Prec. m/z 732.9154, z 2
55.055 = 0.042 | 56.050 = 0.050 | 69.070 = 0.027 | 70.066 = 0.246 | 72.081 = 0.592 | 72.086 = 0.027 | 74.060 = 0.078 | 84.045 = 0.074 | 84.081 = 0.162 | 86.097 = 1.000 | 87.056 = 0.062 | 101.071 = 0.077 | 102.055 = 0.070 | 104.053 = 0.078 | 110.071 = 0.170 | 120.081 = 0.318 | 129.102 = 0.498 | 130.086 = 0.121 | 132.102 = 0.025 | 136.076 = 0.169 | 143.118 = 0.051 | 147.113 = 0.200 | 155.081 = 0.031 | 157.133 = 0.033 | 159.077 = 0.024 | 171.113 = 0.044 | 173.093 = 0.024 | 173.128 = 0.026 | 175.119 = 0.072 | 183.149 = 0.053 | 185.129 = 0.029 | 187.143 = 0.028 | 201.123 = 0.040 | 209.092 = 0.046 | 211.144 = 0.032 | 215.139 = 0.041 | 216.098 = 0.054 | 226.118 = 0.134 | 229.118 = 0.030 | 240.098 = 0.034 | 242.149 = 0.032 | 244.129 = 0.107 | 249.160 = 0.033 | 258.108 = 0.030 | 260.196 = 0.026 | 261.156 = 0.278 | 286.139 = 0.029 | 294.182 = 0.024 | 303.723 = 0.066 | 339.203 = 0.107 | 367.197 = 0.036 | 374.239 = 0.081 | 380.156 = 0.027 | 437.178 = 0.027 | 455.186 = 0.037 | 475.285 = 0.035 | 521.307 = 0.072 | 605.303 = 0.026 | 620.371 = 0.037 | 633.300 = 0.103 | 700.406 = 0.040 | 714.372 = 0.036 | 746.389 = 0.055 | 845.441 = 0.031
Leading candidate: (pyro)-QVGVEHLVVFLNK, almost certain, 99%
Modifications: cyclisation to pyroglutamate on the N-terminus
Monoisotopic mass: 1463.8136 Da
Share of listed intensity explained: 69%
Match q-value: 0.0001
Protein: Elongation factor Tu (tuf, A0A3F3H228)
Position in protein: 125-137
Order not shown by the fragments: Q1-V4, E5-H6
Fragment matches:
m/z 86.097: L/I immonium
m/z 72.081: V immonium
m/z 129.102: y1-18
m/z 120.081: F immonium
m/z 261.156: y2
m/z 147.113: y1
m/z 110.071: H immonium
m/z 84.081: K-17 immonium
m/z 130.086: y1-17
m/z 339.203: a4
m/z 244.129: y2-17
m/z 633.300: b6
m/z 374.239: y3
m/z 101.071: Q immonium
m/z 84.045: a1
m/z 521.307: y4
m/z 102.055: E immonium
m/z 87.056: N immonium
m/z 746.389: b7
m/z 201.123: int(VE-28)
m/z 620.371: y5
m/z 367.197: b4
m/z 229.118: int(VE)
m/z 286.139: int(GVE)
m/z 605.303: a6

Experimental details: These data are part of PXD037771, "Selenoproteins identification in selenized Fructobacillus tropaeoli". This one is from Fructobacillus tropaeoli. Experimental condition: strain: CRL 2034; material: cell-free extract; medium: MRSf; time: 24 h growth; extract: size-exclusion chromatography selenium peak fraction, trypsin digest. Cleaved with trypsin. Instrument used: Q Exactive HF. Fragmentation used: HCD.